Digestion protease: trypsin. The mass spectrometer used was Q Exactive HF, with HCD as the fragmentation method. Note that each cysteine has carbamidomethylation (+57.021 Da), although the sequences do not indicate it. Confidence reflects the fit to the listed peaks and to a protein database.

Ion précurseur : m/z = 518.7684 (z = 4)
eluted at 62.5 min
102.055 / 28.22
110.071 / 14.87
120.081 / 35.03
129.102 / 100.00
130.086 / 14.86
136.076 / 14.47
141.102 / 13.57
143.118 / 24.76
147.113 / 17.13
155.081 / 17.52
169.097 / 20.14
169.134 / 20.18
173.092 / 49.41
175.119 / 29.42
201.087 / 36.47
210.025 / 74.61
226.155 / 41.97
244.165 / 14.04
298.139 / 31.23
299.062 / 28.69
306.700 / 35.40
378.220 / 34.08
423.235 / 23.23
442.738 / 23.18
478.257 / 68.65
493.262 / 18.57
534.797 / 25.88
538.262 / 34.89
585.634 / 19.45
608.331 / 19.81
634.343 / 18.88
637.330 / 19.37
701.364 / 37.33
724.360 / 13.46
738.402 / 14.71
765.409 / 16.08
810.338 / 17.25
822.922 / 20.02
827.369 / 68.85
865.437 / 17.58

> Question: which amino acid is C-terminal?
Arginine, i.e. R.

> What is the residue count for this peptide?
The peptide is 20 residues long.

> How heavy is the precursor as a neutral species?
2071.044 Da, i.e. (m/z − 1.00728) × 4.

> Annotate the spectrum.
mz,ion
478.257,y10++
173.092,a2
701.364,y14++
201.087,b2
120.081,imm(F)
378.220,y8++
175.119,y1
102.055,imm(E)
534.797,y11++
442.738,y9++
822.922,y16++
608.331,y12++
765.409,y15++
738.402,y8-NH3

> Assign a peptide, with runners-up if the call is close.
* AEVQDKGEFLAEGGGVRGPR, very high, 99%

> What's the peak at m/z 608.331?
That peak, m/z 608.331, is y12++: the last 12 residues (FLAEGGGVRGPR), charge 2+.

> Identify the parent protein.
Fibrinogen alpha chain (A0A8D1JIP8), residues 20 to 39; the same sequence is also encoded elsewhere (other genes: 15).

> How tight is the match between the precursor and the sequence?
Taking 518.7684 as the calculated m/z, the error equals -0.1 ppm.

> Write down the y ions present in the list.
y1, y8, y9, y10, y11, y12, y14, y15 and y16.